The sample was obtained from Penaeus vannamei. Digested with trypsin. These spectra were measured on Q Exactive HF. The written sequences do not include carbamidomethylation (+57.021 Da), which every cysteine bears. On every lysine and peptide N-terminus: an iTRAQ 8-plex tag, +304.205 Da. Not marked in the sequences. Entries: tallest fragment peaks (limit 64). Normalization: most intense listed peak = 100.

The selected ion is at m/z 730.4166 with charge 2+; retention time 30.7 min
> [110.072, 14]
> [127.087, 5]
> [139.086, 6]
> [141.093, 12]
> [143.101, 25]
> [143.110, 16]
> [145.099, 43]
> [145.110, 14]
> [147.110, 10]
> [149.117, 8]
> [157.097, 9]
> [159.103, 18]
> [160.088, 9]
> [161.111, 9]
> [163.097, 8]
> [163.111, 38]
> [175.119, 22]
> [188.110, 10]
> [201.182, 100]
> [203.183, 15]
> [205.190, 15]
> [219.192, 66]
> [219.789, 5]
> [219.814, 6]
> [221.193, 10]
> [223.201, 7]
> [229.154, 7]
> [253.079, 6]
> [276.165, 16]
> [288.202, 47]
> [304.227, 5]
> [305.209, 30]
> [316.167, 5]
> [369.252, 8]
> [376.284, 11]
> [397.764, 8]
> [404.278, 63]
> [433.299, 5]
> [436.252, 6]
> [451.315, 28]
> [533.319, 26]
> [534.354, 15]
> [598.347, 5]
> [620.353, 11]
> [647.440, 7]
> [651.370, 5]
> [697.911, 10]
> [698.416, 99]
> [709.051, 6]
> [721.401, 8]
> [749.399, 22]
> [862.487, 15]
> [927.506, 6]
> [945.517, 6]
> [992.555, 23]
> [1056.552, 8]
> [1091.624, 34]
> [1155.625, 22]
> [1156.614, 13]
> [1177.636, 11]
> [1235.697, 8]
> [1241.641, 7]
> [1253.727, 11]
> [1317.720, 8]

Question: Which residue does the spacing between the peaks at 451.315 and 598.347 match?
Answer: Gap 147.032: methionine (M) with oxidation, residue mass 147.035.

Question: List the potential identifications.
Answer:
* VESELM(ox)K - 98%

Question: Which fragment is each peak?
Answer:
- precursor-CH4SO^2+, 698.416
- b(1), 404.278
- whole tag, 305.209
- y(1), 451.315
- b(2), 533.319
- y(6)-CH4SO, 992.555
- b(4), 749.399
- y(2)-CH4SO, 534.354
- b(5), 862.487
- a(1), 376.284
- b(3), 620.353
- y(6), 1056.552
- precursor-H2O^2+, 721.401
- y(3)-CH4SO, 647.440
- b(6)-CH4SO, 945.517
- y(5), 927.506
- y(2), 598.347

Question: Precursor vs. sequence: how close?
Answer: theoretical_mz=730.4179; error=-1.8 ppm.